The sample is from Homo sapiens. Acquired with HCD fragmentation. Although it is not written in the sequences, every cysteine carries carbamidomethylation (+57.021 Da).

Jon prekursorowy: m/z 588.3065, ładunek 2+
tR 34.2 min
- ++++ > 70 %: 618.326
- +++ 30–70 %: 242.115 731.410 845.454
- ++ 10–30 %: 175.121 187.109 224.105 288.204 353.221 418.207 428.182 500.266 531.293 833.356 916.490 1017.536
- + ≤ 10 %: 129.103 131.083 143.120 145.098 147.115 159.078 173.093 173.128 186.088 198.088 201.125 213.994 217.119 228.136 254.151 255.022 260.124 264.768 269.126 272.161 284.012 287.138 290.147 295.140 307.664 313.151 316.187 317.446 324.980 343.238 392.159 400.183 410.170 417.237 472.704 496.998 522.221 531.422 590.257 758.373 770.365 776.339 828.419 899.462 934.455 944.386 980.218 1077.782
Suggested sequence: ASTANLSLQDR, probability 99%
PTMs: none
Formula: C47H82N16O19
Theoretical neutral mass: 1174.5942 Da
Precursor error: +3.6 ppm
Source protein: UDP-N-acetylglucosamine transferase subunit ALG13 (ALG13, Q9NP73)
Position in protein: 814-824
Organism: Homo sapiens
Fragment ions: a2 at 131.083, int(TA-CO) at 145.098, b2 at 159.078, int(TA) at 173.093, int(LS-CO) at 173.128, y1 at 175.121, int(AN) at 186.088, int(LS) at 201.125, int(NL) at 228.136, b3-H2O at 242.115, b3 at 260.124, int(TAN-H2O) at 269.126, int(TAN) at 287.138, y2 at 290.147, b4-H2O at 313.151, y3 at 418.207, b5-NH3 at 428.182, y9-H2O 2+ at 500.266, y4 at 531.293, y5 at 618.326, y6 at 731.410, y7-NH3 at 828.419, y7 at 845.454, y8-NH3 at 899.462, y8 at 916.490, y9 at 1017.536